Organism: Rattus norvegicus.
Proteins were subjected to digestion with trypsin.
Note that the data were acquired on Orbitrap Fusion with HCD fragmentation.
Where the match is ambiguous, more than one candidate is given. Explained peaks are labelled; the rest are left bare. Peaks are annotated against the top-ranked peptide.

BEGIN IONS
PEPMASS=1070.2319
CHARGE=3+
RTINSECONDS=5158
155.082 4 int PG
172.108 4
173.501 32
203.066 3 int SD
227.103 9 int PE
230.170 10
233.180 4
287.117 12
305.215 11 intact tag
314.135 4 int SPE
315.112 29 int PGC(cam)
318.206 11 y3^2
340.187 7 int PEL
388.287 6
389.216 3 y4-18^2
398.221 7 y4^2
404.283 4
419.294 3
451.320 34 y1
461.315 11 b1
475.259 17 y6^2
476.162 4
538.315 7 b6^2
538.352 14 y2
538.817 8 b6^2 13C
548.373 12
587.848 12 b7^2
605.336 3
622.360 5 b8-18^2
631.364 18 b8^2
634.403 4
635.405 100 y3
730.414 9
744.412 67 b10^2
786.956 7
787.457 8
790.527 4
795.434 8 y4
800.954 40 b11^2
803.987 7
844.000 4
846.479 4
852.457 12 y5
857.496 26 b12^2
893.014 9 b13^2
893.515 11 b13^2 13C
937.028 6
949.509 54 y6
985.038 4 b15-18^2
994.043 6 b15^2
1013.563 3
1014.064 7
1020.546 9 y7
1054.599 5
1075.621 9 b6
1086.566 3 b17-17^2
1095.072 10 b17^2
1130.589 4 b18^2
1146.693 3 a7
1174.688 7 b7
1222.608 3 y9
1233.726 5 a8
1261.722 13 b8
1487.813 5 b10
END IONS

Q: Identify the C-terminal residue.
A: Residue: lysine (K).

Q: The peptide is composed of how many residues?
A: It has 24 residues.

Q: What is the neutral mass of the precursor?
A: Applying (m/z − 1.00728) × 3 yields 3207.674 Da.

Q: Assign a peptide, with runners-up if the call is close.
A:
1) (tmtpro)-RPLFQEVSPELLASDSDAPGC(cam)PSK(tmtpro) | 0.99